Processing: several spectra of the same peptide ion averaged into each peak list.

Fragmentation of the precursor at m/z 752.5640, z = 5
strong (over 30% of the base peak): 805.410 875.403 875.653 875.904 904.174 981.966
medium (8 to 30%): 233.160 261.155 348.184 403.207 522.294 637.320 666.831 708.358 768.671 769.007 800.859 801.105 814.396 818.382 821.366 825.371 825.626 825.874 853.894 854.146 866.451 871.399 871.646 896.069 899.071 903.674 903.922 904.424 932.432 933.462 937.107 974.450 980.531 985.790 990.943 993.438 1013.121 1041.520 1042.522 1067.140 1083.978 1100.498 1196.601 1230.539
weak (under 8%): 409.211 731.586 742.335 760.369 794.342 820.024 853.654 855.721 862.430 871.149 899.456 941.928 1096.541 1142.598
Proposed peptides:
1. FLSIVYDHVINPGHWTEDMRDDALEPADLFSR [90%]
Chemical formula: C169H248N44O52S | Theoretical neutral mass: 3757.7835 Da | Cleavages seen: 15 of 31
Fragment matches:
- y3, 409.211
- y4, 522.294
- y5, 637.320
- y6, 708.358
- y7, 805.410
- y7(2+), 403.207
- y14(2+), 818.382
- y15(2+), 875.904
- y17(2+), 990.943
- y18(2+), 1083.978
- y19(3+), 768.671
- y21(3+), 820.024
- y25(3+), 974.450
- y27(3+), 1067.140
- b2, 261.155
- b3, 348.184
- a2, 233.160

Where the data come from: In terms of species, the sample is from Zea mays. Precursor fragmentation: CID.